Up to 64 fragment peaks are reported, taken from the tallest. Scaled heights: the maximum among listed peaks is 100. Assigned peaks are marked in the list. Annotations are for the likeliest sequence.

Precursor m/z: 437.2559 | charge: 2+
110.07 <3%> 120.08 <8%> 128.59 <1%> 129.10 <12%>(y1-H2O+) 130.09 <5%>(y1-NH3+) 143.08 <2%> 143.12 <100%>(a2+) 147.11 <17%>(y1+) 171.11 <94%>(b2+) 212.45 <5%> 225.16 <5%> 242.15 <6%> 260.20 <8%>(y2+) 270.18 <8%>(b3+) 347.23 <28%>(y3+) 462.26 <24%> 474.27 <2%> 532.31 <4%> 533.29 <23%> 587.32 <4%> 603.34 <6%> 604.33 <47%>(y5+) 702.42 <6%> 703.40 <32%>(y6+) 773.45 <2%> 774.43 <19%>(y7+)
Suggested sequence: VAVEQSLK - very strong, 99%
Mods: none | Molecular formula: C38H68N10O13 | From protein: Polyketide synthase PksL (pksL, Q05470) | Protein positions: 3765-3772 | Organism: Bacillus subtilis | Observed mass: 872.497 Da | Order taken from the database: E4-Q5

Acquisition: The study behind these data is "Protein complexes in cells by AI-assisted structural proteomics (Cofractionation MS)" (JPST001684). Taxonomy: Bacillus subtilis subsp. subtilis str. 168. Protease: trypsin. Spectrometer: Q Exactive.